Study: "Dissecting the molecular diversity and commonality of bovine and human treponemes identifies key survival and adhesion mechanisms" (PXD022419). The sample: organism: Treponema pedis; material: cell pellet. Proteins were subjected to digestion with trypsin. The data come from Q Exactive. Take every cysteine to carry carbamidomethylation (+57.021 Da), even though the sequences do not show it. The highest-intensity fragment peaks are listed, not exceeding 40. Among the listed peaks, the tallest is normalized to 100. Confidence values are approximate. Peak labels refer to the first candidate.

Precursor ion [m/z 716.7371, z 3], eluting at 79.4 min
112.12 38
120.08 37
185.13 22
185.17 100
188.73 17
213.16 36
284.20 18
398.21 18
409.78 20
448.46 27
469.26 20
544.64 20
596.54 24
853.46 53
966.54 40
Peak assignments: y3 398.21; y4 469.26; y8 853.46; y9 966.54; b2 213.16; b3 284.20; a2 185.17; int IA 185.13
Match: VIALESIDDLILAAIEAHNK
Confidence: fairly high, 90%
Lower-ranked matches: nothing close
Mods: none; Elemental formula: C96H162N24O31; Calculated monoisotopic mass: 2147.1838 Da; Share of listed intensity explained: 63%; Backbone bonds with an ion: 6 of 19; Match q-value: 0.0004; Measured neutral mass: 2147.189 Da; Residues the ladder does not order: V1-I2, L4-I11, A13-E16, H18-K20